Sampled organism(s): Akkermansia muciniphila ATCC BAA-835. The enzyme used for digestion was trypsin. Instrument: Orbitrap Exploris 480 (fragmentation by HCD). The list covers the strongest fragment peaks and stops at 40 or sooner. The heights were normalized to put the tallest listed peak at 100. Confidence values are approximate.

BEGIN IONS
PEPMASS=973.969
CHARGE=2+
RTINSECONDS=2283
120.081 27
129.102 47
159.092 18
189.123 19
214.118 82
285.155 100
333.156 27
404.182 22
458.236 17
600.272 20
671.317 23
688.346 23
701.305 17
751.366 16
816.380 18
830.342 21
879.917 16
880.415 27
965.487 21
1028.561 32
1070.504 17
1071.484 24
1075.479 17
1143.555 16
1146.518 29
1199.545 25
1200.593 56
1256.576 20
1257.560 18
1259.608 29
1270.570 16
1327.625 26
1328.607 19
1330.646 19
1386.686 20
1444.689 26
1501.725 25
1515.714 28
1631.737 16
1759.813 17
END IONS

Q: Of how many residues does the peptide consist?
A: Residue count: 19.

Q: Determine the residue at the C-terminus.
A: Alanine, symbol A.

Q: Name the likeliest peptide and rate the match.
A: {"VNAFANALARGDWDEAGVA": 0.99}

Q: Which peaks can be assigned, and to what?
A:
| m/z | ion |
|---|---|
| 120.08 | imm(F) |
| 159.09 | imm(W) |
| 189.12 | y2 |
| 214.12 | b2 |
| 285.16 | b3 |
| 333.16 | int. NAF |
| 600.27 | b6-NH3 |
| 671.32 | b7-NH3 |
| 688.35 | b7 |
| 751.37 | b14++ |
| 879.92 | b17++ |
| 880.42 | b17++ isotope |
| 1028.56 | b10 |
| 1075.48 | y10 |
| 1146.52 | y11 |
| 1200.59 | b12 |
| 1259.61 | y12 |
| 1330.65 | y13 |
| 1386.69 | b13 |
| 1444.69 | y14 |
| 1501.73 | b14 |
| 1515.71 | y15 |

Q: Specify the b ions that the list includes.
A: b2, b3, b7, b10, b12, b13, b14 and b17.

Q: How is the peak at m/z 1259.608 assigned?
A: m/z 1259.608 is assigned as y12, that is, the last 12 residues (LARGDWDEAGVA), charge 1+.

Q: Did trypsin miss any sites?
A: 1 left uncut: after R10.